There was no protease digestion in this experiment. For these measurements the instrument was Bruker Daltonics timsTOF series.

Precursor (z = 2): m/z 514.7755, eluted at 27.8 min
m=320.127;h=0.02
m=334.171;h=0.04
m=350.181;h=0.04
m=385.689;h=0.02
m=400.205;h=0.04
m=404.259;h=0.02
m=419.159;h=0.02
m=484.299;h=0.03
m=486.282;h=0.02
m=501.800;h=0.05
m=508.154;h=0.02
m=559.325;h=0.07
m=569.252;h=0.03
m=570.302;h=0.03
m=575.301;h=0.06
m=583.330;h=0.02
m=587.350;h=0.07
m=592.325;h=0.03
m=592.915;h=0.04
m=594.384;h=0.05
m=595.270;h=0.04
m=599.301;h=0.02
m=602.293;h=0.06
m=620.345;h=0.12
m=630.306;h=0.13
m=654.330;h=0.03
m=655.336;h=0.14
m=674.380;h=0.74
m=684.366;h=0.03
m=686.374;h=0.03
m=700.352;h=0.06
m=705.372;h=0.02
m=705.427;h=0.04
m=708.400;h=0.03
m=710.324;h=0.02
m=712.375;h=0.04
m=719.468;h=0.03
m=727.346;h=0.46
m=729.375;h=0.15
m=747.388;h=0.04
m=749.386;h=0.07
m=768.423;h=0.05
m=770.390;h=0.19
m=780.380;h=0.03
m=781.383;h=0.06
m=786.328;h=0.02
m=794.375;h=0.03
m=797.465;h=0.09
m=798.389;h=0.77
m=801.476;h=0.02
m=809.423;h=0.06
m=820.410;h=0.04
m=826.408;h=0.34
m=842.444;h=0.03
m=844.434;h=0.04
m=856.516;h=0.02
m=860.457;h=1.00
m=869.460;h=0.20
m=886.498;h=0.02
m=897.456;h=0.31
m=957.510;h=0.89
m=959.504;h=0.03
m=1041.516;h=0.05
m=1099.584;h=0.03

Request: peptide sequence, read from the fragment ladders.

The precursor at m/z 514.7755 with charge 2+ has a neutral mass of 1027.536 Da.

y ions in order from the C-terminus, measured from water plus a proton (19.018):
y? 587.350: +568.332 = unidentified residues
y? 674.380: +87.030 = S
y? 860.457: +186.077 = W
y? 957.510: +97.053 = P
MH+ exceeds the last y ion by 71.03, corresponding to A

For the b series, read from the N-terminus and start from a proton (1.007):
b? 727.346: +726.339 = unidentified residues
b? 798.389: +71.043 = A
b? 897.456: +99.067 = V
Step from the last b ion to MH+ less water: 113.08 = L/I

Across the two ladders, b 727.346 to the complement of y 587.350: 285.15 = maybe E + R, or V + W; order not shown

What the steps support is APWS{285.15}AVL; they leave the rest open. L stands for leucine or isoleucine, which have the same mass.

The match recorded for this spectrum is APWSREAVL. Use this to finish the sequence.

The gap of 285.15 is RE, calculated 285.144.
Peptide mass: 1027.545 Da (calculated).

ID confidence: 99%
Peaks accounted for: 587.350: y5, 674.380: y6, 710.324: b6-NH3, 727.346: b6, 770.390: a7, 780.380: b7-H2O, 798.389: b7, 842.444: y7-H2O, 860.457: y7, 869.460: a8, 897.456: b8, 957.510: y8